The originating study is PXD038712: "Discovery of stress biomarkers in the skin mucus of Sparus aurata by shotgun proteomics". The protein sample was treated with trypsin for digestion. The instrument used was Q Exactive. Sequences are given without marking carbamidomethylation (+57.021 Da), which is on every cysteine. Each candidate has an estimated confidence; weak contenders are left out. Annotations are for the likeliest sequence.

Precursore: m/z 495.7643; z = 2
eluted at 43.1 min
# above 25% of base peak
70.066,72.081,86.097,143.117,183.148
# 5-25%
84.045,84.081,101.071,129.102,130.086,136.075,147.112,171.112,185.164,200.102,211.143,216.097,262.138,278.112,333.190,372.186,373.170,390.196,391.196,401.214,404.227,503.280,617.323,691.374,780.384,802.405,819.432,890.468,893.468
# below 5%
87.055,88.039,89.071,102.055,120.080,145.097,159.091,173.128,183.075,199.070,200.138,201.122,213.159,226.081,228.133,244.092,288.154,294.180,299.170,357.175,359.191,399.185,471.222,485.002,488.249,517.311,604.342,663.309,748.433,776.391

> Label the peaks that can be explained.
y1 +K = 147.112 | y2 +D = 262.138 | y3 +Q = 390.196 | y4 +I = 503.280 | y5 +N = 617.323 | y6 +Y = 780.384 | y7 +L = 893.468 | b2 +PL = 211.143 | b4 +YN = 488.249 | y1-H2O = 129.102 | y1-NH3 = 130.086 | y3-H2O = 372.186 | y3-NH3 = 373.170 | b4-NH3 = 471.222 | a2 = 183.148 | internal NI-CO = 200.138 | internal QD-CO = 216.097 | internal NI = 228.133 | internal QD = 244.092 | internal YN = 278.112 | internal IQD = 357.175 | internal LYN = 391.196 | imm(P) = 70.066 | imm(Q-NH3) = 84.045 | imm(K-NH3) = 84.081 | imm(L/I) = 86.097 | imm(N) = 87.055 | imm(D) = 88.039 | imm(Q) = 101.071 | imm(Y) = 136.075

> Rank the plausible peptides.
PLYNIQDK
Est. probability: 0.99

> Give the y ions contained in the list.
y1, y2, y3, y4, y5, y6 and y7.

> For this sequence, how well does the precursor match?
Compared with the calculated m/z (495.7664), the error amounts to -4.2 ppm.

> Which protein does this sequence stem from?
Bleomycin hydrolase (BLMH, A0A671WIL6), residues 267 to 274.